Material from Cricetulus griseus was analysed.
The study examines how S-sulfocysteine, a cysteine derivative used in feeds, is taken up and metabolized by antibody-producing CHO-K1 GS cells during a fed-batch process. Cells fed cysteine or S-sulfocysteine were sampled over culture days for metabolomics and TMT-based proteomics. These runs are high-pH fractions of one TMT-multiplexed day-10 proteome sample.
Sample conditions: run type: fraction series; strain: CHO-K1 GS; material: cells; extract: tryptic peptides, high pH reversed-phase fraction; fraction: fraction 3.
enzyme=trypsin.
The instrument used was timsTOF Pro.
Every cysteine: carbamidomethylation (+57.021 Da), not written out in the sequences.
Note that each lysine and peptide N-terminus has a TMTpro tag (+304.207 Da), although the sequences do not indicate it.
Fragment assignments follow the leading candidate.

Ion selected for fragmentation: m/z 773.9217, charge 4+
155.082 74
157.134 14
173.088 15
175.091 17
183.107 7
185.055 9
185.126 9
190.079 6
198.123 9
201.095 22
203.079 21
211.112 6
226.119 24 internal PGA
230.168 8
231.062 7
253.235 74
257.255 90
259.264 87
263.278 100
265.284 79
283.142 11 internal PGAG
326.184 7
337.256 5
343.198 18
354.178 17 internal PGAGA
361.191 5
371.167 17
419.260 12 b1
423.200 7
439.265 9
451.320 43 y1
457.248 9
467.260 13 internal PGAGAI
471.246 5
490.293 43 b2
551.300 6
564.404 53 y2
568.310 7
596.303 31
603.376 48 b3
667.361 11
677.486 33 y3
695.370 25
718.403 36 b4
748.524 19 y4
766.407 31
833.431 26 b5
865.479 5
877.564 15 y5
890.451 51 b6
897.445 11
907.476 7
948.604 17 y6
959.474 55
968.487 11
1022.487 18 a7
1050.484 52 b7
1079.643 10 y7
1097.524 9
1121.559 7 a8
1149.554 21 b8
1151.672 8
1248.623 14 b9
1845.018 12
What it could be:
#1 NAIDDGCVVPGAGAIEVAMAEALIK (confidence 99%)
PTMs: only the fixed ones
Explained intensity: 38%
Backbone bonds with an ion: 16 of 24
Species: Cricetulus griseus
Measured neutral mass: 3091.658 Da
Order taken from the database: P10-A18